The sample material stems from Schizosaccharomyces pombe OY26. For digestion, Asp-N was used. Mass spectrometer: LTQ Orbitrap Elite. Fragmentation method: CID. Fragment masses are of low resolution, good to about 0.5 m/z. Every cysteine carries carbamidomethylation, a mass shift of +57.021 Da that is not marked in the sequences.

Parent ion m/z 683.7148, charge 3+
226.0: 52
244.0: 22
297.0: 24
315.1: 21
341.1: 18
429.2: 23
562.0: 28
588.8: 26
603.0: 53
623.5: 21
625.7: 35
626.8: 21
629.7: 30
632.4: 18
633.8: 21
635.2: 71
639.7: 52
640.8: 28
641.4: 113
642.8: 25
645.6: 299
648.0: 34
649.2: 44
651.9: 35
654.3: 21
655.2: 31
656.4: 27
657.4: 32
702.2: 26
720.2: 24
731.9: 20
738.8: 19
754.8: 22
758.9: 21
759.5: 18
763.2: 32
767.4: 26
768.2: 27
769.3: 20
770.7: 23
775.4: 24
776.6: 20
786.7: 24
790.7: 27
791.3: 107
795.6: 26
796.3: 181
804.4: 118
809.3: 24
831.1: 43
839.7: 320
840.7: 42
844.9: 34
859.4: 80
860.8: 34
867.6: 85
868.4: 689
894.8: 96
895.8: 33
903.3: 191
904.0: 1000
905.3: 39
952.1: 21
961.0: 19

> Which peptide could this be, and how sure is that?
  DKAGSGMILSRFVSPRSIK (secure)

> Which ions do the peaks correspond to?
244.0 b2; 315.1 b3; 588.8 y10(2+); 645.6 y11(2+) or y18(3+); 767.4 y13(2+); 796.3 y14(2+); 839.7 y15(2+); 859.4 y16-H2O(2+) or y16-NH3(2+); 868.4 y16(2+); 904.0 y17(2+); 952.1 b18(2+)

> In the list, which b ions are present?
b2, b3 and b18.

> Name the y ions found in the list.
y10, y13, y14, y15, y16 and y17.

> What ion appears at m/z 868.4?
The annotation at m/z 868.4 is y16(2+), which stands for the last 16 residues (GSGMILSRFVSPRSIK), charge 2+.

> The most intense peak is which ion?
The ion y17(2+) accounts for m/z 904.0: the last 17 residues (AGSGMILSRFVSPRSIK), charge 2+.